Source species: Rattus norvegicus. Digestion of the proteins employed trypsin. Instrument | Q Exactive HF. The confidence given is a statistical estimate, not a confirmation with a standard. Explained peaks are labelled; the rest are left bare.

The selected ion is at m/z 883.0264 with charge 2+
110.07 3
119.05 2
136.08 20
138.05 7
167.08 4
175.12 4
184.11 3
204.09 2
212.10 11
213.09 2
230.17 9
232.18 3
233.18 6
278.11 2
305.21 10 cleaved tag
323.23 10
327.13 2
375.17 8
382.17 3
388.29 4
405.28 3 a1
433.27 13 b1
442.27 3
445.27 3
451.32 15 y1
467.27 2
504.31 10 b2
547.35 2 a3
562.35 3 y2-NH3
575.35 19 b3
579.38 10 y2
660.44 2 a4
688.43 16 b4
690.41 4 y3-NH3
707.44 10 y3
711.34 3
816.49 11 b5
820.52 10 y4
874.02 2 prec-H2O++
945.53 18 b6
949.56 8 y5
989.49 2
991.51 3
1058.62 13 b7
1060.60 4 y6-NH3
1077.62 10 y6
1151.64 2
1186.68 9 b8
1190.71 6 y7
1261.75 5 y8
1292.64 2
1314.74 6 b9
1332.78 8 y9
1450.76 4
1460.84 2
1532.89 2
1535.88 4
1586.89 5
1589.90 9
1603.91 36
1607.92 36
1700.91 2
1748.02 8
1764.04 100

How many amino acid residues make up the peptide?
Number of residues: 10.

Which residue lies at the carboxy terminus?
The residue is lysine (K).

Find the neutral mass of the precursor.
Mass (neutral) 1764.038 Da, computed as (m/z − 1.00728) × 2.

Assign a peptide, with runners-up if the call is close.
{"(+304.21)-QAAIQELQQK(+304.21)": "99%"}